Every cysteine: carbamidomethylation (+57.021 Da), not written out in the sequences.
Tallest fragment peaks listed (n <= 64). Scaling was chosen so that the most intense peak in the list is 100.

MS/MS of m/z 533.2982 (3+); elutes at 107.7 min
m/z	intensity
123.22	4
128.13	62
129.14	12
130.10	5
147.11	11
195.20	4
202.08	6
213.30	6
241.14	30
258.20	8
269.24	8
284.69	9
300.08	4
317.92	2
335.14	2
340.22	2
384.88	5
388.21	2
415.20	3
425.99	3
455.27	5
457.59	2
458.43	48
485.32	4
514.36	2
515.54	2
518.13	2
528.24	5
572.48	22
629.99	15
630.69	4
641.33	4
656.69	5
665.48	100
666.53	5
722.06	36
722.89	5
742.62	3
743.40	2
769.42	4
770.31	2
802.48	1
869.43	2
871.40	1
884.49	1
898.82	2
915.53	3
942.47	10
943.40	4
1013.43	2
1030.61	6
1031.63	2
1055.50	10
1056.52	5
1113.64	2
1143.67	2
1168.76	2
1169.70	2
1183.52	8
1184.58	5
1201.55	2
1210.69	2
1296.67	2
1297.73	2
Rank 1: (+42.01)-ILADIDIREEIQK (prob. 0.85) or something unlisted (prob. 0.15)
Precursor error: +0.3 ppm
Intensity explained: 69%
Bonds covered: 9 of 12
Organism: Danio rerio
Peaks accounted for: 147.11 = y1, 388.21 = y3, 802.48 = y6, 915.53 = y7, 458.43 = y7^2, 1030.61 = y8, 1143.67 = y9, 572.48 = y9^2, 629.99 = y10^2, 665.48 = y11^2, 722.06 = y12^2, 269.24 = b2, 340.22 = b3, 455.27 = b4, 284.69 = b5^2, 1210.69 = b10, 258.20 = y2-NH3, 128.13 = a1, 241.14 = a2, 1031.63 = y8+i

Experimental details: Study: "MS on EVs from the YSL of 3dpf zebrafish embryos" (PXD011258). The biological source of the sample is Danio rerio. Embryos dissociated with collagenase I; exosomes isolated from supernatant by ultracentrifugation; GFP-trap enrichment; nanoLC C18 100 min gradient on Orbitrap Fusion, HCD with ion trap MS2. Sample conditions: material: extracellular vesicles. Proteolysis: trypsin. Peptides were fragmented with HCD and the spectra were recorded on LTQ Orbitrap. The fragment scans are low resolution (about ±0.5 m/z).